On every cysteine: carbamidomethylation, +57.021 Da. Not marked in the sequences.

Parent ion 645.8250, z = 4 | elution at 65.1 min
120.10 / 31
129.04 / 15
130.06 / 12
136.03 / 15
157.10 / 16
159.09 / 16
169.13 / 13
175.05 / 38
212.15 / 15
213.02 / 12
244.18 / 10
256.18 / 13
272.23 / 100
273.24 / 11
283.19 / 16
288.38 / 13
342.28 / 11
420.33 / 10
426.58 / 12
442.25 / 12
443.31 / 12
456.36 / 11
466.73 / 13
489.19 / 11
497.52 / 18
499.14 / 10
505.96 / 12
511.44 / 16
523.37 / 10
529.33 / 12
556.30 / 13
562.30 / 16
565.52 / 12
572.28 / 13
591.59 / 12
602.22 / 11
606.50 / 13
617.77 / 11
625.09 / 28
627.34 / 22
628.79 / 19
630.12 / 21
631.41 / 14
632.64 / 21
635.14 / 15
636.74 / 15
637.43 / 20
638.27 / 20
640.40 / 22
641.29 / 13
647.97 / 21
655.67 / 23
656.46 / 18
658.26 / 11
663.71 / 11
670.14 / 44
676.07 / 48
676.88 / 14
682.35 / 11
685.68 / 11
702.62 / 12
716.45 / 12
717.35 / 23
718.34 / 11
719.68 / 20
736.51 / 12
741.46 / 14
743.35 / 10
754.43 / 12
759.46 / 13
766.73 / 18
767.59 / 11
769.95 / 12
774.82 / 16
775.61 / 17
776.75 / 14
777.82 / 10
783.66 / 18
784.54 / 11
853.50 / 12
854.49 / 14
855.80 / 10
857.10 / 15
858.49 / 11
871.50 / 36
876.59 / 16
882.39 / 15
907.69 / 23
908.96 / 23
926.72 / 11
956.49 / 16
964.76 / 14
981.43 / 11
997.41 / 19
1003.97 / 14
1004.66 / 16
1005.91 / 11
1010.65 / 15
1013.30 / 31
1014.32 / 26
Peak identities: 120.10 [immonium F], 157.10 [y_1-H2O or b_2-H2O], 159.09 [immonium W], 175.05 [y_1 or b_2], 511.44 [y_4], 556.30 [b_7], 572.28 [b_12++], 640.40 [y_5], 676.07 [y_16+++], 754.43 [y_6], 783.66 [y_12++], 857.10 [y_13++], 882.39 [y_7], 907.69 [y_14++], 964.76 [y_15++], 1010.65 [y_8], 1013.30 [y_16++]
Candidate: SSAGGPVPNTFQQWLQQNEHAKR (confidence 0.99)
Modified residues: none
Molecular formula: C112H170N36O35
Precursor error: +3.1 ppm
Cleavages seen: 11 of 22
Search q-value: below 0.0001
Protein: Uncharacterized protein (TGME49_275650, S8GTL7)
Measured neutral mass: 2579.271 Da
Order taken from the database: S1-V7, Q13-L15, H20-R23

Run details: organism=Toxoplasma gondii. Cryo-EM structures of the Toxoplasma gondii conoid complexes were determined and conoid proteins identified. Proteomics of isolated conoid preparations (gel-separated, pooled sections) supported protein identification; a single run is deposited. Digested with trypsin. Mass spectrometer used: Orbitrap Eclipse. Low-resolution MS/MS; allow 0.5 m/z on fragment masses.